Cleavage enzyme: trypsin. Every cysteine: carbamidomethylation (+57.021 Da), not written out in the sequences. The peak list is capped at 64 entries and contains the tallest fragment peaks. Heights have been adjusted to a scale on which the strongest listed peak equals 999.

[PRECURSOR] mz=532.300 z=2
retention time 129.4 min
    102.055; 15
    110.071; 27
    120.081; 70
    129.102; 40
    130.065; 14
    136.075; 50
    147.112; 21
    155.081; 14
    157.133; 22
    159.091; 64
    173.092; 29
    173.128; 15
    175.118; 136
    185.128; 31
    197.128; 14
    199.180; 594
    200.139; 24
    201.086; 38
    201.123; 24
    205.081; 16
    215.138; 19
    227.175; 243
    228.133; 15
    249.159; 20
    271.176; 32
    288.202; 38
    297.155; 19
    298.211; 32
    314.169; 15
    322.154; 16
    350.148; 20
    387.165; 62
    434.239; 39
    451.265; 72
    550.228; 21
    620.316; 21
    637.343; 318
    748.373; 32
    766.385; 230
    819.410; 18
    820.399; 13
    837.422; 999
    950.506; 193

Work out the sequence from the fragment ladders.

Precursor at m/z 532.300 and 2+, hence neutral mass 1062.585 Da.

y ladder, read from the C-terminal end, beginning with water plus a proton (19.018):
y1 175.118: +156.100 = R
y2 288.202: +113.084 = L/I
y3 451.265: +163.063 = Y
y4 637.343: +186.078 = W
y5 766.385: +129.042 = E
y6 837.422: +71.037 = A
y7 950.506: +113.084 = L/I
Difference between MH+ and the last y ion: 113.09 = L/I

b ladder as read from the N-terminus, with a proton (1.007) as the base:
b2 227.175: +226.168 = maybe L/I + L/I
b3 298.211: +71.036 = A

The matched sequence, LLAEWYLR, has a theoretical mass of 1062.586 Da. Caveat: nothing in these steps tells L from I.

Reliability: near certain
Assignments:
175.118: y_1
288.202: y_2
451.265: y_3
637.343: y_4
766.385: y_5
837.422: y_6
950.506: y_7
227.175: b_2
298.211: b_3
271.176: y_2-NH3
434.239: y_3-NH3
620.316: y_4-NH3
748.373: y_5-H2O
819.410: y_6-H2O
820.399: y_6-NH3
199.180: a_2
157.133: int. LA-CO
173.092: int. AE-CO
185.128: int. LA
201.086: int. AE
314.169: int. LAE
322.154: int. WY-CO
350.148: int. WY
387.165: int. AEW
550.228: int. AEWY
102.055: imm E
136.075: imm Y
159.091: imm W